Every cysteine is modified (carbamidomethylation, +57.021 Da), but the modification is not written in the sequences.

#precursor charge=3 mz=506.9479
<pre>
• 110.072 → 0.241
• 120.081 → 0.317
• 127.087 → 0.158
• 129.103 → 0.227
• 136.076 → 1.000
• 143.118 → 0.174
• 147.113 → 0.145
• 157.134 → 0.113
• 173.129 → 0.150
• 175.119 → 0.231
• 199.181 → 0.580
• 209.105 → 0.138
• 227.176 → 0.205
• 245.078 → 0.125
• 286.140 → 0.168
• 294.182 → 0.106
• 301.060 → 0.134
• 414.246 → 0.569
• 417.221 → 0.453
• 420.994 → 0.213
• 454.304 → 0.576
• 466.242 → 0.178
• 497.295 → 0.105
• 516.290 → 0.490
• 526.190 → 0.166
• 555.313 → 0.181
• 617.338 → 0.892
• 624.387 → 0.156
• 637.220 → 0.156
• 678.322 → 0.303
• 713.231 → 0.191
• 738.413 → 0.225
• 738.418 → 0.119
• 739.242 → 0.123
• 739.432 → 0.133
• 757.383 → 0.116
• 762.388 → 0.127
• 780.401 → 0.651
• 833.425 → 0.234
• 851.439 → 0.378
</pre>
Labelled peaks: 175.119 [y1+] | 417.221 [y3+] | 516.290 [y4+] | 617.338 [y5+] | 780.401 [y6+] | 851.439 [y7+] | 227.176 [b2+] | 555.313 [b6+] | 739.432 [b8+] | 762.388 [y6-H2O+] | 833.425 [y7-H2O+] | 199.181 [a2+] | 136.076 [imm(Y)]
Match: LLEAAGIAYTVNQR [99%]
Modified residues: none; Calculated monoisotopic mass: 1517.8202 Da; Share of listed intensity explained: 51%; Protein: Histidine--tRNA ligase (hisS, A0AB37VKT9); Protein positions: 243-256; Observed mass: 1517.822 Da; Residues whose order the peaks leave open: E3-G6, N12-Q13

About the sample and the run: Sampled organism(s): Enterobacter cloacae. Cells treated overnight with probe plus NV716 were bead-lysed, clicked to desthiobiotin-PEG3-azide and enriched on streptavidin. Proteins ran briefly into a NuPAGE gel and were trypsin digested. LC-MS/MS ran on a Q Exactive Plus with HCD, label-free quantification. Experimental condition: strain: ATCC 23355; material: cell lysate; extract: streptavidin enrichment of click-labelled proteins. Enzyme: trypsin. Note that the instrument was Q Exactive Plus. Charge deconvolution was applied to those fragments whose charge was readable.